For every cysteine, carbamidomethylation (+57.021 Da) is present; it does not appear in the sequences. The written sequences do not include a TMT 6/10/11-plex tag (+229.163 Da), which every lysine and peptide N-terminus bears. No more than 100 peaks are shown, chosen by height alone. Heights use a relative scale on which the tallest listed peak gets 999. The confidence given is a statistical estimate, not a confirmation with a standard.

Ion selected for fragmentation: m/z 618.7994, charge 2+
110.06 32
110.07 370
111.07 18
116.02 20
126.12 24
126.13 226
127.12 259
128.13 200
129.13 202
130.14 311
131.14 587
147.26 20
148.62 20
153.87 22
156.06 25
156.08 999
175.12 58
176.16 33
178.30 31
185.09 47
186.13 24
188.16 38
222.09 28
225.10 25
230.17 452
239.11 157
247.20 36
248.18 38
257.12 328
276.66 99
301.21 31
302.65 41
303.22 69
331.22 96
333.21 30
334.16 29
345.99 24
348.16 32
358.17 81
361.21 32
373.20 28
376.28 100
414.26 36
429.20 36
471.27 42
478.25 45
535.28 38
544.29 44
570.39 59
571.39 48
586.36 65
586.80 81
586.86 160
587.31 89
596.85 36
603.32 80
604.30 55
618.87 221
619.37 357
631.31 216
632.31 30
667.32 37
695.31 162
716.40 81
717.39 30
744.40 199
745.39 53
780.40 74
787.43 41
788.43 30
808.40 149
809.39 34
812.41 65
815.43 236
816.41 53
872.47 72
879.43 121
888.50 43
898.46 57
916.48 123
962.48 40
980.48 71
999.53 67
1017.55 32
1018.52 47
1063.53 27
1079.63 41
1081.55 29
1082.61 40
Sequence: TM[Oxidation]GCLATTH, firm
Precursor mass error: +0.1 ppm; Share of listed intensity explained: 68%; Backbone bonds with an ion: 8 of 8; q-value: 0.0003; Specificity: one end was not made by the enzyme
Annotated peaks: 110.07 = H immonium, 111.07 = H immonium 13C, 126.12 = tag reporter, 126.13 = tag reporter, 127.12 = tag reporter, 128.13 = tag reporter, 129.13 = tag reporter, 130.14 = tag reporter, 131.14 = tag reporter, 156.08 = y1, 230.17 = whole tag, 239.11 = y2-H2O, 257.12 = y2, 303.22 = a1, 331.22 = b1, 358.17 = y3, 414.26 = b2-CH4SO, 429.20 = y4, 471.27 = b3-CH4SO, 478.25 = b2, 535.28 = b3, 586.80 = precursor-CH4SO++, 631.31 = b4-CH4SO, 632.31 = b4-CH4SO 13C, 667.32 = a4, 695.31 = b4, 744.40 = b5-CH4SO, 780.40 = a5, 808.40 = b5, 809.39 = b5 13C, 815.43 = b6-CH4SO, 879.43 = b6, 916.48 = b7-CH4SO, 962.48 = b7-H2O, 980.48 = b7, 1063.53 = b8-H2O

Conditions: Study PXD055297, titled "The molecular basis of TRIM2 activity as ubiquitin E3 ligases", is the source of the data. The study's record names Homo sapiens and Mus musculus. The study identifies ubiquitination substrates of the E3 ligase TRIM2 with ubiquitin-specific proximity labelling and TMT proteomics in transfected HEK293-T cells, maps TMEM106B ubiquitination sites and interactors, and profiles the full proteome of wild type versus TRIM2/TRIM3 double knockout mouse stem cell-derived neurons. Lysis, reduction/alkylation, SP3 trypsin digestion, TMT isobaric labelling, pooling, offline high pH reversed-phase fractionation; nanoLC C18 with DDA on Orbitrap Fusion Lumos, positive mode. Sample conditions: method: TMT isobaric labelling, high pH reversed-phase fractionation, nanoLC-MS/MS DDA; fraction: fraction 10. Peptides were produced with trypsin as the protease. Fragmentation | HCD.